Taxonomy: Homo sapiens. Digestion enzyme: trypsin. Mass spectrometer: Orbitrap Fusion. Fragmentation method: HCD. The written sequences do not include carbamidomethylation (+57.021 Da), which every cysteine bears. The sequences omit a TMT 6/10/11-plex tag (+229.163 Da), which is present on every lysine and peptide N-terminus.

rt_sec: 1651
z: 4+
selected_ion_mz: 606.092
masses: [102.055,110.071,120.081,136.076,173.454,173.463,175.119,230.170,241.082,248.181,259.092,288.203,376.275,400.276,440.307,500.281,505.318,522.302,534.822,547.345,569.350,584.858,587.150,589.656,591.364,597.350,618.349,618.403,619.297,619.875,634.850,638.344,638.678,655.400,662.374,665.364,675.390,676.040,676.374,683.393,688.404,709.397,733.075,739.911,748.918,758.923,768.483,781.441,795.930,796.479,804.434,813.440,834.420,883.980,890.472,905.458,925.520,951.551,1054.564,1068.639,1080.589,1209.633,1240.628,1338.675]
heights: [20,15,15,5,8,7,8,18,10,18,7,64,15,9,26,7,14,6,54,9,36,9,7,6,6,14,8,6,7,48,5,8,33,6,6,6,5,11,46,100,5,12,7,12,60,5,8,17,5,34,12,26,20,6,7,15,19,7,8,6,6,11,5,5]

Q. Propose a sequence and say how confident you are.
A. PLENLEEEGLPKNPDLR
Confidence: 99%
Competing matches: none found

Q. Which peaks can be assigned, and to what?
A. 175.119 = y_1 +R, 288.203 = y_2 +L, 500.281 = y_4 +PD, 1068.639 = y_7 +PKN, 534.822 = y_7^2, 591.364 = y_8^2 +L, 619.875 = y_9^2 +G, 748.918 = y_11^2 +EE, 813.440 = y_12^2 +E, 440.307 = b_2 +PL, 569.350 = b_3 +E, 683.393 = b_4 +N, 796.479 = b_5 +L, 925.520 = b_6 +E, 1054.564 = b_7 +E, 1240.628 = b_9 +EG, 675.390 = y_10-H2O^2, 739.911 = y_11-H2O^2, 804.434 = y_12-H2O^2, 655.400 = a_4, 768.483 = a_5, 241.082 = internal-EE-H2O, 259.092 = internal-EE, 781.441 = internal-PKNPD, 102.055 = immonium E, 230.170 = intact tag